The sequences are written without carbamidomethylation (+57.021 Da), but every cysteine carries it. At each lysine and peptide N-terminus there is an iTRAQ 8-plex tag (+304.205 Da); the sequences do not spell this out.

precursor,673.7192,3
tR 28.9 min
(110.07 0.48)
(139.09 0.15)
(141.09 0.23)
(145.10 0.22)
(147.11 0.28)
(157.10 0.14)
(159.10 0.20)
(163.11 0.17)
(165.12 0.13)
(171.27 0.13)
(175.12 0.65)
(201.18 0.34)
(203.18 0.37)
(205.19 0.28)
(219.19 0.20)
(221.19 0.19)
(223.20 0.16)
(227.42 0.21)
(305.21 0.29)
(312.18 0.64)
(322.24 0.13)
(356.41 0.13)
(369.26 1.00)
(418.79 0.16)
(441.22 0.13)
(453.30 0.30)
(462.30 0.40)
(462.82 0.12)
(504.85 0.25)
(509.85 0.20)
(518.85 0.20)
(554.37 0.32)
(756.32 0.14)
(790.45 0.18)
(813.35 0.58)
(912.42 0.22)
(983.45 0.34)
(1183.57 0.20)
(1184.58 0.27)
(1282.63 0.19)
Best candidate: KVSLAVGGEEEHR
Confidence: very high
Competing matches: none found
Modified residues: only the fixed ones
Elemental formula: C73[13C]14H147N25[15N]2O27
Theoretical neutral mass: 2018.1370 Da
Precursor error: -0.6 ppm
Bonds covered: 10 of 12
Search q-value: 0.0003
Order not shown by the fragments: G8-E10
Ions assigned: 110.07 imm H, 157.10 VG internal, 175.12 y1, 312.18 y2, 369.26 b1++, 418.79 b2++, 441.22 y3, 453.30 b3-H2O++, 462.30 b3++, 509.85 b4-H2O++, 518.85 b4++, 554.37 b5++, 756.32 y6, 813.35 y7, 912.42 y8, 983.45 y9, 1183.57 y11, 1184.58 y11 isotope, 1282.63 y12

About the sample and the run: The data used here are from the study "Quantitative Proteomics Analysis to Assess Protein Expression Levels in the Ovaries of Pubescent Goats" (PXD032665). Sample organism: Capra hircus. Sample details: strain: Anhui white goat; material: ovary; itraq mix: prepubertal and pubertal ovaries. Proteins were proteolysed with trypsin. Instrument used: Q Exactive HF.